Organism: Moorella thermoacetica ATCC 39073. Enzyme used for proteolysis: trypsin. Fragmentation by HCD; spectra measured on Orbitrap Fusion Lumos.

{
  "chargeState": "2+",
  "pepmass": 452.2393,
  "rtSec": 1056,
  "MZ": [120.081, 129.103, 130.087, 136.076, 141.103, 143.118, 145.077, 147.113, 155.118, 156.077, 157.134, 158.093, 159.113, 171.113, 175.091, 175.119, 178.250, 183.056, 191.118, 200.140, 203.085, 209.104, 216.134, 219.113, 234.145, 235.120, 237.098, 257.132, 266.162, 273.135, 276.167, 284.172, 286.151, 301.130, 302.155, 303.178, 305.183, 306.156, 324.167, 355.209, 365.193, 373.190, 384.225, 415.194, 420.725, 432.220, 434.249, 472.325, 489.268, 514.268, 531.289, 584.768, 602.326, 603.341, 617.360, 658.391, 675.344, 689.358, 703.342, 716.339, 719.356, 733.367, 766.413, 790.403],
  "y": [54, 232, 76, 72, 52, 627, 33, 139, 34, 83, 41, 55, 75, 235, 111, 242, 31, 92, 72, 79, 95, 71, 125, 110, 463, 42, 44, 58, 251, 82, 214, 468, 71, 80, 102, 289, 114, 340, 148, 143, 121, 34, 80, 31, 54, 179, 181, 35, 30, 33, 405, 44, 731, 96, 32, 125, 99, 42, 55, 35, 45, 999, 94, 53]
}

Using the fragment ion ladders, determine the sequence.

At charge 2+, a precursor m/z of 452.2393 gives a neutral mass of 902.464 Da.

y-ion ladder, read starting at the C-terminus, from H2O plus a proton (19.018):
y1 175.119: +156.101 = R
y2 303.178: +128.059 = Q
y3 432.220: +129.042 = E
y4 531.289: +99.069 = V
y5 602.326: +71.037 = A
y6 733.367: +131.041 = M
Beyond the last y ion, up to the whole peptide (MH+): 170.10 = a gap, perhaps A + V, or G + L/I

Reading from the N-terminal end, the b series starts at a proton (1.007):
b2 171.113: +170.106 = a gap, perhaps A + V, or G + L/I
b3 302.155: +131.042 = M
b4 373.190: +71.035 = A

Result: <gap 170.106>MAVEQR, incomplete where a mass is shown.

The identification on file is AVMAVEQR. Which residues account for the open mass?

AV weighs 170.106, for the gap of 170.106.
Peptide mass: 902.464 Da (calculated).

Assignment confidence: very strong
Identified fragments:
175.119,y1
303.178,y2
432.220,y3
531.289,y4
602.326,y5
733.367,y6
171.113,b2
302.155,b3
373.190,b4
158.093,y1-NH3
286.151,y2-NH3
415.194,y3-NH3
514.268,y4-NH3
716.339,y6-NH3
143.118,a2
175.091,internal-MA-CO
203.085,internal-MA